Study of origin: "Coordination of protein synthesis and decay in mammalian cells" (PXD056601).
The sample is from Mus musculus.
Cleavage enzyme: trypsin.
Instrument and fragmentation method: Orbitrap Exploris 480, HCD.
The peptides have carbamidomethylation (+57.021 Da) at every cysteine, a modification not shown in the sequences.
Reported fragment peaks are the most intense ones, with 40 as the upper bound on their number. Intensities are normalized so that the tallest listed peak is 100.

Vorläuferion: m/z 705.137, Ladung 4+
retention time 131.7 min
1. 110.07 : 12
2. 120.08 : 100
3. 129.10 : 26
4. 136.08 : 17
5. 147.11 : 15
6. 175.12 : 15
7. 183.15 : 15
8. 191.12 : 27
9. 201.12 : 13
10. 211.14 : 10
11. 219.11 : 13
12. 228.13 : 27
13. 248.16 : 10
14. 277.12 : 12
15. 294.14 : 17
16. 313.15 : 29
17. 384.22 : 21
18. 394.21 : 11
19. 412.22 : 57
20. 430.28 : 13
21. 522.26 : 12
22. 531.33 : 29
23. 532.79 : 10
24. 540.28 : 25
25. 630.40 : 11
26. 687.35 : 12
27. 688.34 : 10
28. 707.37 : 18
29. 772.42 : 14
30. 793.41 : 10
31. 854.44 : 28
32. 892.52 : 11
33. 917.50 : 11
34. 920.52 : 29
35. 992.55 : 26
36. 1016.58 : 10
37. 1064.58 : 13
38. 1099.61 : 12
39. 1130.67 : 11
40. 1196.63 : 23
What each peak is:
m/z 120.08: imm. F
m/z 129.10: y1-H2O
m/z 147.11: y1
m/z 191.12: a2
m/z 219.11: b2
m/z 248.16: y2
m/z 532.79: y9++
m/z 707.37: y6
m/z 854.44: y7
m/z 917.50: b17-NH3++
m/z 992.55: y17++
m/z 1064.58: y9
m/z 1099.61: y19++
Call: AFSSLNTLPEDLRPIVPLFCSVLTK, probability 90%
Modified residues: only the fixed ones
Monoisotopic mass: 2816.5146 Da
Explained intensity: 39%
Bond coverage: 8 of 24
Protein's organism: Mus musculus
Neutral mass: 2816.519 Da